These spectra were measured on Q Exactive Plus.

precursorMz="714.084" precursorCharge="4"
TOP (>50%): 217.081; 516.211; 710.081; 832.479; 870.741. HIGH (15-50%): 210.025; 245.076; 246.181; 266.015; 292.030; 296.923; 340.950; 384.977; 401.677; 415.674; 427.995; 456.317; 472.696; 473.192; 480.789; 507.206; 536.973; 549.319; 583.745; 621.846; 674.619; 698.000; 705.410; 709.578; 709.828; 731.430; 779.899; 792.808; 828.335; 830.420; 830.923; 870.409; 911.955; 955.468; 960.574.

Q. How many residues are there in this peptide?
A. It has 24 residues.

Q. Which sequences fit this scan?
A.
* DEYERHNSYTC[+57.0215]EATHKTSTSPIVK: 99%

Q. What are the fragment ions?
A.
* 832.479 = y8
* 217.081 = a2
* 870.741 = y22(3+)+i
* 710.081 = p-NH3(4+)+i
* 516.211 = b8(2+)
* 246.181 = y2
* 245.076 = b2
* 709.828 = p-NH3(4+)
* 830.923 = y15(2+)+i
* 472.696 = b7(2+)
* 830.420 = y15(2+)
* 731.430 = y7
* 960.574 = y9
* 870.409 = y22(3+)
* 473.192 = b7(2+)+i
* 456.317 = y4
* 955.468 = y17(2+)
* 709.578 = p-H2O(4+)
* 911.955 = y16(2+)
* 779.899 = y14(2+)
* 674.619 = b16(3+)
* 415.674 = b6(2+)
* 792.808 = b12(2+)
* 507.206 = b8-H2O(2+)
* 549.319 = y10(2+)
* 480.789 = y9(2+)

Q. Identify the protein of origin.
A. Immunoglobulin kappa constant (Igkc, P01837), residues 77 to 100.